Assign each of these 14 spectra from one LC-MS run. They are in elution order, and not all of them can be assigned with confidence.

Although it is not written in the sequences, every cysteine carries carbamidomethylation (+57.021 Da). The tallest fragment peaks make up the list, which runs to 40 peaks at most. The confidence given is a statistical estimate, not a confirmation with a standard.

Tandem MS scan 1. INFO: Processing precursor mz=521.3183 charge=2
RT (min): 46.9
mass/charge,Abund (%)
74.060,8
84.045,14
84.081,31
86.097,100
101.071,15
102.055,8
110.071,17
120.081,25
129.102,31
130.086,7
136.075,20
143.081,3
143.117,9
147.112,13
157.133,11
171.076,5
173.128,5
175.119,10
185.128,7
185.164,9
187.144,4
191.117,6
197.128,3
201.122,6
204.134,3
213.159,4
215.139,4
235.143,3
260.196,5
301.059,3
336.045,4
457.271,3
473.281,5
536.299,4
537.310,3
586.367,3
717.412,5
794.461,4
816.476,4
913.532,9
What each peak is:
y1 +K: 147.11
y2 +G: 204.13
y7: 717.41
y8 +V: 816.48
y9 +P: 913.53
y9 2+: 457.27
y1-H2O: 129.10
y1-NH3: 130.09
immonium T: 74.06
immonium E-H2O: 84.05
immonium K-NH3: 84.08
immonium L/I: 86.10
immonium E: 102.06
Sequence: KPVTLELGGK
Confidence in the match: strong
Share of listed intensity explained: 55%
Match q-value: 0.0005
Measured neutral mass: 1040.622 Da

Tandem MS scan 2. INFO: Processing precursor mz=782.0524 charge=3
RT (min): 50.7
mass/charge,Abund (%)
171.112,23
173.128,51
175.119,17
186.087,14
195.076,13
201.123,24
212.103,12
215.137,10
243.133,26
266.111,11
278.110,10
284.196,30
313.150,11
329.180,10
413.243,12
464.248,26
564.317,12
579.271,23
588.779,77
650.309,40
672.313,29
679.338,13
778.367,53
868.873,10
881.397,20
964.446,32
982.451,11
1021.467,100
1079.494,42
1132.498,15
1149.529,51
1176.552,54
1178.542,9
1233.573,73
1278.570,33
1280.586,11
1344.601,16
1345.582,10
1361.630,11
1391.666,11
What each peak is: none
Sequence: unknown
Measured neutral mass: 2343.135 Da

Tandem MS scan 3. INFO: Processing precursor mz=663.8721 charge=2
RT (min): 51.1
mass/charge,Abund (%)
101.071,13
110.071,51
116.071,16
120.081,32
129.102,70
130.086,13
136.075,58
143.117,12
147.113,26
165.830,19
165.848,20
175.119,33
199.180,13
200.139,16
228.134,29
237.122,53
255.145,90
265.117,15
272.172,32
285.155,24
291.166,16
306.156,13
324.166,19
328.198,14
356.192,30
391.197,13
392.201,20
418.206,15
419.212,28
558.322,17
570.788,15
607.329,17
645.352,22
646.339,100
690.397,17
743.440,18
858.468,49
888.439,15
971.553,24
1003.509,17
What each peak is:
y1 +K: 147.11
y3 +GS: 291.17
y6 +GPI: 558.32
y8 +GK: 743.44
y9 +D: 858.47
y10 +I: 971.55
y13 2+ +GNA: 607.33
b3 +LGN: 285.16
b4 +A: 356.19
y1-H2O: 129.10
y1-NH3: 130.09
a2: 143.12
a4: 328.20
Sequence: LGNAIDGKGPIGSK
Confidence in the match: very strong
Share of listed intensity explained: 30%
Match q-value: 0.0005
Measured neutral mass: 1325.730 Da

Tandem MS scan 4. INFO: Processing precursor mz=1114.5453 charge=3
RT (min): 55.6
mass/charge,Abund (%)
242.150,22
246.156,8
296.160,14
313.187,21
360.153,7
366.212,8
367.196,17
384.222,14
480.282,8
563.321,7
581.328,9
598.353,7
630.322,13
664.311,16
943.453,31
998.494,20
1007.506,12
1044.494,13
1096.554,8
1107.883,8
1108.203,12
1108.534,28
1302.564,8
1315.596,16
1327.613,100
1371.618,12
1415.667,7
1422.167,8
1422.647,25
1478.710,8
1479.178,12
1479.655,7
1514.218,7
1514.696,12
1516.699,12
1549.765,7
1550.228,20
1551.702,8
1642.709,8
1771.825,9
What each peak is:
y2 +AR: 246.16
y6: 630.32
y9 +PSE: 943.45
y10 +T: 1044.49
y13 +PGE: 1327.61
y13 2+: 664.31
y16 +EAD: 1642.71
y25 2+: 1371.62
y26 2+ +T: 1422.17
y27 2+ +L: 1478.71
y28 2+ +A: 1514.22
y29 2+ +A: 1549.77
b2 +QL: 242.15
b3 +A: 313.19
b4 +A: 384.22
b6 +LT: 598.35
b3-NH3: 296.16
b4-H2O: 366.21
b4-NH3: 367.20
b5-NH3: 480.28
b6-NH3: 581.33
b18-NH3 2+: 998.49
parent-H2O 3+: 1107.88
parent-NH3 3+: 1108.20
parent-NH3 3+ 13C: 1108.53
Sequence: QLAALTLEDEEEVKKEADPGETPSEAPSEAR selected as M+2
Confidence in the match: strong
Share of listed intensity explained: 71%
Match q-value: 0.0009
Measured neutral mass: 3340.614 Da (M+2 peak)

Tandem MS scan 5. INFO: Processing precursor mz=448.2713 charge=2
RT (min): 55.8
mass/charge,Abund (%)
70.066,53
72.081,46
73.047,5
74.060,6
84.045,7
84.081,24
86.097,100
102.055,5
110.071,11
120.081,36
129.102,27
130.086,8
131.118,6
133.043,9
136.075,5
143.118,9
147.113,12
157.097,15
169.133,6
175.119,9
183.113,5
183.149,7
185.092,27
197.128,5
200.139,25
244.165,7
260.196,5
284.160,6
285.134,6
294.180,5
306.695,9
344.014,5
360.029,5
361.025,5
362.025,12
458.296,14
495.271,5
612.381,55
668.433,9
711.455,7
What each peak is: none
Sequence: none found
Measured neutral mass: 894.528 Da

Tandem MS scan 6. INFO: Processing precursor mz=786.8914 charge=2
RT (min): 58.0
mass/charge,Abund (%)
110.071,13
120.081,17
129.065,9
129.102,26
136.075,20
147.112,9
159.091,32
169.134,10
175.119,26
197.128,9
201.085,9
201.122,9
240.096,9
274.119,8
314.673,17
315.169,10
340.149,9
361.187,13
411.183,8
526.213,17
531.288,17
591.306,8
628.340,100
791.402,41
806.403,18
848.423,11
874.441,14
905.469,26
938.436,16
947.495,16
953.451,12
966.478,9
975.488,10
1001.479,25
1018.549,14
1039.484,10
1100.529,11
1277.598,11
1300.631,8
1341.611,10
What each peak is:
b5: 591.31
b7 +NT: 806.40
b8 +V: 905.47
b9 +L: 1018.55
immonium Y: 136.08
Sequence: KDLYANTVLSGGSTM[Oxidation]
Confidence in the match: weak
Measured neutral mass: 1571.768 Da

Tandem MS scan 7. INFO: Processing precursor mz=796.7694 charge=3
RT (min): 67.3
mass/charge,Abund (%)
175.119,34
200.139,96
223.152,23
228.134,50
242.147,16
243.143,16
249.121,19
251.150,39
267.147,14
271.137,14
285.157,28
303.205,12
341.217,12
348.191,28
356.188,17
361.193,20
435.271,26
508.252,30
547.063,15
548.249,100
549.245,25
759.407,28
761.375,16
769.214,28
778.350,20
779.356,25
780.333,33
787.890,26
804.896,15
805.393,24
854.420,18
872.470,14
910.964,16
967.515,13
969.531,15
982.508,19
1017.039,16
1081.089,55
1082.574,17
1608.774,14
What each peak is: none
Sequence: not identified
Measured neutral mass: 2387.286 Da

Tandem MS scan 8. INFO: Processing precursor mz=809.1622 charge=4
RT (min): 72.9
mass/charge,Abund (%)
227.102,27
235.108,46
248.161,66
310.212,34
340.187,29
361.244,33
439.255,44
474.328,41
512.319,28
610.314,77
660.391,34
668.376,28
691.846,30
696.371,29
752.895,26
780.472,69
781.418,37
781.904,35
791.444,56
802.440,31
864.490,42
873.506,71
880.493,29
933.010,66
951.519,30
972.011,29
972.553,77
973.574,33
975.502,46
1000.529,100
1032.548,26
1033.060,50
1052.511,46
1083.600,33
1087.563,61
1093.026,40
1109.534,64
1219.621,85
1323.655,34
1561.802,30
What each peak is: none
Sequence: none found
Measured neutral mass: 3232.620 Da

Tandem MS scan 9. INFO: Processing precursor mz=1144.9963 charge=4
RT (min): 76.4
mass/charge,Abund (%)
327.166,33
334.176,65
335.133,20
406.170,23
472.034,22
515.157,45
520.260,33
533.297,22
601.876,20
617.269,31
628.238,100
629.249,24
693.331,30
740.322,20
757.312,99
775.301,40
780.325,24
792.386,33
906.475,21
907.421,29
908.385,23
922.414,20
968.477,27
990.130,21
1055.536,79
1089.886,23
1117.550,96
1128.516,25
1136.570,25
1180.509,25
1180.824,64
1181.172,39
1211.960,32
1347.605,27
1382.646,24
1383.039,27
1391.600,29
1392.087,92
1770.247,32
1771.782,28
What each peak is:
y5: 533.30
y6 +C: 693.33
y7 +V: 792.39
y8 +D: 907.42
y10 +PI: 1117.55
y12 +N[Deamidated]D: 1347.61
y25 2+: 1392.09
y31 2+: 1770.25
y31 3+: 1180.51
b3 +GYI: 334.18
b4 +W: 520.26
b5-NH3: 617.27
b6-NH3: 780.33
b8-NH3: 908.39
internal-PQT: 327.17
Sequence: GYIWNYGAIPQTWEDPGHNDKHTGCCGDN[Deamidated]DPIDVCEIGSK
Confidence in the match: weak
Alternative assignments: GYIWNYGAIPQTWEDPGHN[Deamidated]DKHTGCCGDNDPIDVCEIGSK (very weak); GYIWNYGAIPQTWEDPGHNDKHTGCCGDNDPIDVCEIGSK selected as M+1 (very weak)
Measured neutral mass: 4575.956 Da

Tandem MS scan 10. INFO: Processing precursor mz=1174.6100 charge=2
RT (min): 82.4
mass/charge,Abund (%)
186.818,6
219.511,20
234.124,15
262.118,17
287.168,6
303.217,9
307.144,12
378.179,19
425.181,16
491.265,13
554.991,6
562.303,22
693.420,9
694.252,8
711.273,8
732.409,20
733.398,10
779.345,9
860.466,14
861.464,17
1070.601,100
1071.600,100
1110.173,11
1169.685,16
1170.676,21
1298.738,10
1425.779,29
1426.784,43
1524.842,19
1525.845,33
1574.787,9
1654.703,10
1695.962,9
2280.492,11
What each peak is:
y2 +CK: 307.14
y3 +A: 378.18
y4 +L: 491.27
y5 +A: 562.30
y7 +GI: 732.41
y9 +GA: 860.47
y11 +PL: 1070.60
y12 +V: 1169.69
y15 +GAQ: 1425.78
y16 +V: 1524.84
b2 +NF: 262.12
b3 +Y: 425.18
b7: 711.27
b7-NH3: 694.25
a2: 234.12
y11 13C: 1071.60
y15 13C: 1426.78
y16 13C: 1525.85
Sequence: NFYGGN[Deamidated]GIVGAQVPLGAGIALACK
Confidence in the match: strong
Share of listed intensity explained: 74%
Measured neutral mass: 2347.205 Da

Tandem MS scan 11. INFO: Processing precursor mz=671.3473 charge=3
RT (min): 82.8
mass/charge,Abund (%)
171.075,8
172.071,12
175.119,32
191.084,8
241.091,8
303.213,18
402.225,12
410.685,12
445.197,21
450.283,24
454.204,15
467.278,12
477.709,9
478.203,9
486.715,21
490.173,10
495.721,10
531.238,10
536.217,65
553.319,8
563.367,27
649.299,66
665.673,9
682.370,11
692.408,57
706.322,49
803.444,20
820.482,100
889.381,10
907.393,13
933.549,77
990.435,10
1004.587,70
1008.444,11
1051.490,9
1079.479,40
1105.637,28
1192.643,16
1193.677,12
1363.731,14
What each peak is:
y1 +R: 175.12
y2 +K: 303.21
y3 +F: 450.28
y4 +L: 563.37
y5 +E: 692.41
y7 +IQ: 933.55
y7 2+: 467.28
y8 +A: 1004.59
y9 +T: 1105.64
y9 2+: 553.32
y12 +GNS: 1363.73
y12 2+: 682.37
b5: 536.22
b6 +I: 649.30
b7 +G: 706.32
b9 +NS: 907.39
b10 +T: 1008.44
b11 +A: 1079.48
y6-NH3: 803.44
y6-NH3 2+: 402.23
b2-CH4SO: 171.08
b9-H2O: 889.38
b10-H2O: 990.44
a11: 1051.49
parent-NH3 3+: 665.67
internal-GN: 172.07
Sequence: M[Oxidation]SAT[Dehydrated]FIGNSTAIQELFKR
Confidence in the match: weak
Alternative assignments: M[Oxidation]S[Dehydrated]ATFIGNSTAIQELFKR (weak)
Measured neutral mass: 2011.020 Da

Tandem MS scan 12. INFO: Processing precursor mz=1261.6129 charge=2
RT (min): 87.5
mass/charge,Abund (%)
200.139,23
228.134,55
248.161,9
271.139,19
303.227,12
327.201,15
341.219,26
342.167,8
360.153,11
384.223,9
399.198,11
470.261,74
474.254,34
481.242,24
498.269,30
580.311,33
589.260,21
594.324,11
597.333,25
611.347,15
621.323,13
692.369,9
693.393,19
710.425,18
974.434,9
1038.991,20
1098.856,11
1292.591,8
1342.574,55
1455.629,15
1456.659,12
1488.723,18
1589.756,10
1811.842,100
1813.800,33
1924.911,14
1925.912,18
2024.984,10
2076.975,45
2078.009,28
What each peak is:
y4: 470.26
y9: 974.43
y16: 1811.84
y17 +I: 1924.91
b3 +GNV: 271.14
b4 +Q: 399.20
b5 +V: 498.27
b6 +V: 597.33
b7 +I: 710.43
b5-NH3: 481.24
b6-NH3: 580.31
b7-NH3: 693.39
internal-VQ-CO: 200.14
internal-VQ: 228.13
internal-VQV: 327.20
y17 13C: 1925.91
Sequence: GNVQVVIPFLTESYSSSQDPPEK selected as M+1
Confidence in the match: weak
Alternative assignments: GNVQVVIPFLTESYSSSQ[Deamidated]DPPEK (very weak)
Measured neutral mass: 2521.211 Da (M+1 peak)

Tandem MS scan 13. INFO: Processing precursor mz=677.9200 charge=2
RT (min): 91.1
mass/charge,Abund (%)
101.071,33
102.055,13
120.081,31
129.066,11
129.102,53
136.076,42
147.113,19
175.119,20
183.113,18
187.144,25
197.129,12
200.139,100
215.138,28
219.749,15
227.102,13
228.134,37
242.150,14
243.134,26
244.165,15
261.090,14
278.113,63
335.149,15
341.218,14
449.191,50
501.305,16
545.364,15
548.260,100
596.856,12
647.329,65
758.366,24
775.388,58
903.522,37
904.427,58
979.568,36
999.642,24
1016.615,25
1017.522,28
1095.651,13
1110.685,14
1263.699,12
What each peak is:
y1 +K: 147.11
y5: 545.36
y9: 999.64
b2 +NL: 228.13
y1-H2O: 129.10
a2: 200.14
immonium Q: 101.07
Sequence: NLQN[Deamidated]LLILTAIK
Confidence in the match: moderate
Measured neutral mass: 1353.825 Da

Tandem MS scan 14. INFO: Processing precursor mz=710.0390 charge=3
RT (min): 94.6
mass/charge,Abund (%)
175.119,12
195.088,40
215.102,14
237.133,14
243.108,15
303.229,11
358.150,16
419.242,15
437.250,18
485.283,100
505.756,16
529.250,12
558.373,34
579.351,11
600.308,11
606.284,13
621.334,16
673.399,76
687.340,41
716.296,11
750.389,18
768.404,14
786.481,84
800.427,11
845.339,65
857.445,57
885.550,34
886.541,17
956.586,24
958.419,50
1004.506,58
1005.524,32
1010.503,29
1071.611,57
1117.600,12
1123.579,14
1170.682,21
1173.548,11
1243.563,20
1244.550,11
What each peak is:
y1 +R: 175.12
y4 +PVN: 485.28
y5 +D: 600.31
y6 +S: 687.34
y7 +L: 800.43
y8 +G: 857.45
y9 +F: 1004.51
y10 +L: 1117.60
b2 +HV: 237.13
b4 +SL: 437.25
b6 +PS: 621.33
b7 +F: 768.40
b9 +NQ: 1010.50
b9 2+: 505.76
b10 +L: 1123.58
b4-H2O: 419.24
b7-H2O: 750.39
internal-NQ: 243.11
Sequence: HVSLPSFNQLFGLSDPVNR selected as M+1
Confidence in the match: strong
Share of listed intensity explained: 41%
Measured neutral mass: 2127.095 Da (M+1 peak)

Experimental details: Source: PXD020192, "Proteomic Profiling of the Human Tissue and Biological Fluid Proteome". The origin of the sample is Homo sapiens. Pulverized frozen autopsy tissue extracted with 0.2% RapiGest in ammonium bicarbonate, pooled by tissue type, reduced with DTT, alkylated with iodoacetamide, trypsin digested; label-free LC-MS/MS on Q Exactive HF-X. The sample: material: frontal cortex; clinical group: normal. Digest: trypsin. The fragmentation method was HCD.